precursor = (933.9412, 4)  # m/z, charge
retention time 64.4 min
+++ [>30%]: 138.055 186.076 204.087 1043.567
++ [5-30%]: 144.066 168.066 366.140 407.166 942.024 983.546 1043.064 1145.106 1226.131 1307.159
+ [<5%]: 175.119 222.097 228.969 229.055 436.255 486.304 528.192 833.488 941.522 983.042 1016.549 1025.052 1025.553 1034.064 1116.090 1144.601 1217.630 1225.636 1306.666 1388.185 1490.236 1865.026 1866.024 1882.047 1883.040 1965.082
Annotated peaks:
ion	m/z
y1	175.119
y4	486.304
y7	833.488
b1	436.255
oxonium HexNAc fragment	138.055
oxonium HexNAc fragment	144.066
oxonium HexNAc-2H2O	168.066
oxonium HexNAc-H2O	186.076
oxonium HexNAc	204.087
oxonium HexHexNAc	366.140
oxonium Hex2HexNAc	528.192
Y0^2	941.522
Y1^2	1043.064
Y1+Fuc^2	1116.090
Y2^2	1144.601
Y2+Fuc^2	1217.630
Y3^2	1225.636
Y4^2	1306.666
Y0	1882.047
Y0^2 M+1	942.024
Y1^2 M+1	1043.567
Y2^2 M+1	1145.106
Y0 M+1	1883.040
Candidate: [+304.2071]-MIEN[+1850.6926]GSLSFLPTLR, 90%
Modifications: a TMTpro tag on the N-terminus and an N-glycan of composition HexNAc6Hex3Fuc1 on N4; Monoisotopic mass: 3731.7281 Da; Intensity explained: 88%; Backbone bonds with an ion: 4 of 13; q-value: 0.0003; Taxon: Homo sapiens; Precursor neutral mass: 3731.736 Da

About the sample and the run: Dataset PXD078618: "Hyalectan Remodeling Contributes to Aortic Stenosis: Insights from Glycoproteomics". Source species: Homo sapiens. The protease used was trypsin. The instrument in this experiment was Orbitrap Ascend; ions were fragmented by HCD.